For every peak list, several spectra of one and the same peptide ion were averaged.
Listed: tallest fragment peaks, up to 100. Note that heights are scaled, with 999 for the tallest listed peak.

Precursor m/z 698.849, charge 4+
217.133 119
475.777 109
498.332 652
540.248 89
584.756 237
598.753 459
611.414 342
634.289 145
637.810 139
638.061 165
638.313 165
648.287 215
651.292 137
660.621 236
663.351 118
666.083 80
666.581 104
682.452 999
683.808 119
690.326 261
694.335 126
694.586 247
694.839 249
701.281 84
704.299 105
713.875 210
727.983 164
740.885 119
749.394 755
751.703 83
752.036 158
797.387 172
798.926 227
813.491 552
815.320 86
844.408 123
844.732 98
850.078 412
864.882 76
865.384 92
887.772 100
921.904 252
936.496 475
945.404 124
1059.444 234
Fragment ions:
498.332  y4
611.414  y5 +I
682.452  y6 +A
813.491  y7 +M
475.777  y8^2+ +H
663.351  y12^2+
713.875  y13^2+ +T
749.394  y14^2+ +A
798.926  y15^2+ +V
751.703  y20^3+
797.387  y21^3+ +H
850.078  y23^3+ +GT
637.810  y23^4+
887.772  y24^3+ +I
666.083  y24^4+
540.248  b5
945.404  b8 +FEE
1059.444  b9 +N
598.753  b10^2+ +H
648.287  b11^2+ +V
683.808  b12^2+ +A
864.882  b16^2+
921.904  b17^2+ +N
660.621  b18^3+ +H
704.299  b19^3+ +M
727.983  b20^3+ +A
740.885  y14-NH3^2+
217.133  a2
694.335  precursor-H2O^4+
694.586  precursor-NH3^4+
638.061  y23^4+ isotope
638.313  y23^4+ 2nd isotope
694.839  precursor-NH3^4+ isotope
752.036  y20^3+ isotope
865.384  b16^2+ isotope
Putative IDs:
1. MIGTHFEENHVATGFGNHMAIPILR (99%)
Molecular formula: C124H190N36O34S2
Theoretical neutral mass: 2791.3687 Da
Share of listed intensity explained: 83%

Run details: Origin (species): Zea mays. Precursor fragmentation: CID.